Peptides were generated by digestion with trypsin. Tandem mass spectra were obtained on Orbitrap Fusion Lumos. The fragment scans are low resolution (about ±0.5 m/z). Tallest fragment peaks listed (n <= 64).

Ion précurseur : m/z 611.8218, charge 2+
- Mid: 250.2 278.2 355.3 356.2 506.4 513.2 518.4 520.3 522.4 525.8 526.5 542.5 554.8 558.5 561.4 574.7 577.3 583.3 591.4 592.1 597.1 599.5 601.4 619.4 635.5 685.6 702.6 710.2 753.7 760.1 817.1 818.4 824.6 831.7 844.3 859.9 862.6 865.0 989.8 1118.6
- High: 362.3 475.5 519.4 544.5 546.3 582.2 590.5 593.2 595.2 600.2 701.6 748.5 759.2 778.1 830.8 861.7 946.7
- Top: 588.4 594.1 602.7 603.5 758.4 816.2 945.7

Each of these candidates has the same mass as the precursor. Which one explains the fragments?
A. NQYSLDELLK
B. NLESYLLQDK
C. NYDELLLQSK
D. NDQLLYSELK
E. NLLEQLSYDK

C, sequence NYDELLLQSK.

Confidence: confident, 99%
Peak annotations: 602.7: prec-H2O++ | 945.7: y8 | 588.4: y5 | 475.5: y4 | 946.7: y8 M+1 | 861.7: b7 | 748.5: b6 | 830.8: y7 | 701.6: y6 | 362.3: y3 | 635.5: b5 | 522.4: b4 | 862.6: b7 M+1 | 702.6: y6 M+1 | 989.8: b8 | 278.2: b2 | 250.2: a2 | 831.7: y7 M+1